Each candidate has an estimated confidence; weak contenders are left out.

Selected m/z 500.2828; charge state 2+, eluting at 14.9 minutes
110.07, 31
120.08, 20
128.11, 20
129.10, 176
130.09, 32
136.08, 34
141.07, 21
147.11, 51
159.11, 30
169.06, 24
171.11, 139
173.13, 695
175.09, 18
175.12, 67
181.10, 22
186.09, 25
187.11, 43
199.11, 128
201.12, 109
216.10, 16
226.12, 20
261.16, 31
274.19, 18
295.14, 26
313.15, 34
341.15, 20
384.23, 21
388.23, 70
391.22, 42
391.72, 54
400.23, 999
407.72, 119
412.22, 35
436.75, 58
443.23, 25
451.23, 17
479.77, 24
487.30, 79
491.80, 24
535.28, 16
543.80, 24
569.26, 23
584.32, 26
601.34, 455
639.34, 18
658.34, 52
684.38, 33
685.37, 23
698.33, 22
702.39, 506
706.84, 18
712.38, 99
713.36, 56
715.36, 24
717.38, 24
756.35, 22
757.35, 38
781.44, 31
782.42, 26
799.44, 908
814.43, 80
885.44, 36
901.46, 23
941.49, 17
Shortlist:
1. SIPTNVNVR	near certain, 99%
Formula: C42H74N14O14
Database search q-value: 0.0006
Protein match: Uncharacterized protein (VC_A0367, Q9KMI3)
Location: 18-26
Species: Vibrio cholerae
Observed mass: 998.551 Da
Residues the ladder does not order: S1-I2
What each peak is:
* 175.12 = y_1
* 274.19 = y_2
* 388.23 = y_3
* 487.30 = y_4
* 601.34 = y_5
* 702.39 = y_6
* 799.44 = y_7
* 400.23 = y_7(2+)
* 201.12 = b_2
* 584.32 = y_5-NH3
* 684.38 = y_6-H2O
* 685.37 = y_6-NH3
* 781.44 = y_7-H2O
* 782.42 = y_7-NH3
* 391.22 = y_7-H2O(2+)
* 391.72 = y_7-NH3(2+)
* 173.13 = a_2
* 171.11 = int PT-CO
* 181.10 = int PT-H2O
* 199.11 = int PT
* 216.10 = int TN
* 295.14 = int PTN-H2O
* 313.15 = int PTN
* 412.22 = int PTNV

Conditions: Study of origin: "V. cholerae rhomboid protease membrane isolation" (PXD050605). Organism of origin: Vibrio cholerae O1 biovar El Tor str. N16961. Conditions of this sample: strain: N16961; material: membrane fraction; fraction: gel band 10. Protein digestion was performed with trypsin. For these measurements the instrument was Orbitrap Fusion Lumos.